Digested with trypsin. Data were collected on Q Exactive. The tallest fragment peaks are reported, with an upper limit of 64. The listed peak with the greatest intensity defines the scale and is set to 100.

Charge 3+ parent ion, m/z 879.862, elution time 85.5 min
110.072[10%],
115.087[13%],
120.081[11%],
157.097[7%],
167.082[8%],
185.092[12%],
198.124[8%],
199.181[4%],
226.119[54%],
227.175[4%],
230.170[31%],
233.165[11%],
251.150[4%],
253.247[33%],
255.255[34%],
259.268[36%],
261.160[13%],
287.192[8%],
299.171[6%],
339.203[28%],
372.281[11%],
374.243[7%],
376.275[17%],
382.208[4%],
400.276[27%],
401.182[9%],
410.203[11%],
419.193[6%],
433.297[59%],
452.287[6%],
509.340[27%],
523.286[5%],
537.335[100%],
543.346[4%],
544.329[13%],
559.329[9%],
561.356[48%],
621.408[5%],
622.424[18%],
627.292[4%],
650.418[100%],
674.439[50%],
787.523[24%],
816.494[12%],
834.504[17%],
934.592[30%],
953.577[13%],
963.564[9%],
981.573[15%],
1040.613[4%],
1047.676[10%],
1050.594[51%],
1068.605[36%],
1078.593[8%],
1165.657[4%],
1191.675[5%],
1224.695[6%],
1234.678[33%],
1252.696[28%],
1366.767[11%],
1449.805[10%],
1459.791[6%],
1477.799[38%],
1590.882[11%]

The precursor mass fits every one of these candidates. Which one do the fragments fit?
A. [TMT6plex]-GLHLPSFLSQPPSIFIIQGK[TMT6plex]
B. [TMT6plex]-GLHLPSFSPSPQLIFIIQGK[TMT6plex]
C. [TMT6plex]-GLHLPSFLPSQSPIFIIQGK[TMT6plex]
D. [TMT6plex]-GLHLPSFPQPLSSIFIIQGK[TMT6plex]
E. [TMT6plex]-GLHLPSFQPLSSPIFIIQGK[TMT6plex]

[TMT6plex]-GLHLPSFSPSPQLIFIIQGK[TMT6plex] (B).

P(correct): 99%
Peak identities:
y1 376.275
y2 433.297
y3 561.356
y4 674.439
y5 787.523
y6 934.592
y7 1047.676
b1 287.192
b2 400.276
b3 537.335
b4 650.418
b5^2+ 374.243
b6 834.504
b7 981.573
b8 1068.605
b9 1165.657
b10 1252.696
b12 1477.799
b13 1590.882
y3-H2O 543.346
y3-NH3 544.329
b6-H2O 816.494
b7-H2O 963.564
b8-H2O 1050.594
b10-H2O 1234.678
b12-H2O 1459.791
a2 372.281
a3 509.340
a4 622.424
a7 953.577
a8 1040.613
a10 1224.695
a12 1449.805
int(PS-CO) 157.097
int(PS-H2O) 167.082
int(PS) 185.092
int(PQ-CO) 198.124
int(LI-CO) 199.181
int(PQ) 226.119
int(LI) 227.175
int(IF-CO) 233.165
int(LH) 251.150
int(IF) 261.160
int(IQG) 299.171
int(PQL) 339.203
int(PSPQ) 410.203
int(PSFS) 419.193
int(PQLI) 452.287
int(PSPQL) 523.286
immonium H 110.072
immonium F 120.081
whole tag 230.170